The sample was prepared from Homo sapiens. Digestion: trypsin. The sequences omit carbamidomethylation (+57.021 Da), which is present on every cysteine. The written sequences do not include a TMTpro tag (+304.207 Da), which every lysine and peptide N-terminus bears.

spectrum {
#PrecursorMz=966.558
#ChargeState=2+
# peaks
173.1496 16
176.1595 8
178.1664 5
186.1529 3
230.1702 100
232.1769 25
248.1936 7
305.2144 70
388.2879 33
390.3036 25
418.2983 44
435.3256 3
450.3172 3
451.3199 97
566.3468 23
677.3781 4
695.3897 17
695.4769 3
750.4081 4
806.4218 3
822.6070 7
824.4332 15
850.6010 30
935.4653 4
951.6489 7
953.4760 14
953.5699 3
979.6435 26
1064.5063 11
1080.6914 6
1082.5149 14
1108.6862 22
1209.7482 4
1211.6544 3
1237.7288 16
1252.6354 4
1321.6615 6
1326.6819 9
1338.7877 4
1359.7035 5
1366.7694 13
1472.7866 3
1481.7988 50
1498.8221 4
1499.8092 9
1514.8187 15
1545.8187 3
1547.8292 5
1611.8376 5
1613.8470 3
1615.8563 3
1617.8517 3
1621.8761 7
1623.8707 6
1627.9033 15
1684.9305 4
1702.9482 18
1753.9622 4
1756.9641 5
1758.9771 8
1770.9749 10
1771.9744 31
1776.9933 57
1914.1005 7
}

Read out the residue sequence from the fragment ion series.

Neutral precursor mass: 1931.101 Da, from m/z 966.558 at charge 2+.

We read the y series from the C-terminus, starting from water plus a proton (19.018):
y1 451.3199: +432.3021 = K(+304.21)
y2 566.3468: +115.0269 = D
y3 695.3897: +129.0429 = E
y4 824.4332: +129.0435 = E
y5 953.4760: +129.0428 = E
y6 1082.5149: +129.0389 = E
y7 1514.8187: +432.3038 = K(+304.21)
Difference between MH+ and the last y ion: 417.29 = L/I with the terminal +304.21

b series, read from the N-terminus, starting from a proton (1.007):
b1 418.2983: +417.2910 = L/I with the terminal +304.21
b2 850.6010: +432.3027 = K(+304.21)
b3 979.6435: +129.0425 = E
b4 1108.6862: +129.0427 = E
b5 1237.7288: +129.0426 = E
b6 1366.7694: +129.0406 = E
b7 1481.7988: +115.0294 = D
The last b ion falls 432.30 short of MH+ minus water, which corresponds to K(+304.21)

The matching peptide is LKEEEEDK; 1931.103 Da is its calculated mass. The steps do not tell L from I, so the letters chosen there are not shown by the ladders.

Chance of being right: 99%
Fragment assignments: {"cleaved tag": 305.2144, "a1": 390.3036, "b1": 418.2983, "y1": 451.3199, "y2": 566.3468, "y3-H2O": 677.3781, "y3": 695.3897, "y4-H2O": 806.4218, "a2": 822.6070, "y4": 824.4332, "b2": 850.6010, "y5-H2O": 935.4653, "a3": 951.6489, "y5": 953.4760, "b3": 979.6435, "y6-H2O": 1064.5063, "a4": 1080.6914, "y6": 1082.5149, "b4": 1108.6862, "b5": 1237.7288, "b6": 1366.7694, "b7": 1481.7988, "y7": 1514.8187}